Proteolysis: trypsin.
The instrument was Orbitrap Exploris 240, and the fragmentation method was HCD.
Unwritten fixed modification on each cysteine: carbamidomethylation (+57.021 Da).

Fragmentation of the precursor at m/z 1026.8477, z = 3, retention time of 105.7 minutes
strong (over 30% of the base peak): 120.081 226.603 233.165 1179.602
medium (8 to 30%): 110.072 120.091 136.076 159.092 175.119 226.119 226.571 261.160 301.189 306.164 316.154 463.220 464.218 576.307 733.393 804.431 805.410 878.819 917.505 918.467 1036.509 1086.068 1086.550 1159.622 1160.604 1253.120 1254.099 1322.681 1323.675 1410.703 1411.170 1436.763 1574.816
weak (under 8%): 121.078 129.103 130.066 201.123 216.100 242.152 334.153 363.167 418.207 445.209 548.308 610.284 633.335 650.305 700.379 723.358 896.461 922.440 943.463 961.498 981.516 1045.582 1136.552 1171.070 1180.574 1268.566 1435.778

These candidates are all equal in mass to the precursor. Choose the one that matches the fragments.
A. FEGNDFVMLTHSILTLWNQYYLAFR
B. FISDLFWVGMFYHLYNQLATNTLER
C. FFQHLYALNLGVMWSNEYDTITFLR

Option B: FISDLFWVGMFYHLYNQLATNTLER.

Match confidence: 0.99
Fragment ions:
m/z 175.119: y1+
m/z 733.393: y6+
m/z 804.431: y7+
m/z 917.505: y8+
m/z 1045.582: y9+
m/z 1159.622: y10+
m/z 1322.681: y11+
m/z 1435.778: y12+
m/z 261.160: b2+
m/z 463.220: b4+
m/z 576.307: b5+
m/z 723.358: b6+
m/z 445.209: b4-H2O+
m/z 233.165: a2+
m/z 548.308: a5+
m/z 201.123: int. IS
m/z 216.100: int. TN
m/z 242.152: int. QL
m/z 316.154: int. ISD
m/z 110.072: imm. H
m/z 120.081: imm. F
m/z 136.076: imm. Y
m/z 159.092: imm. W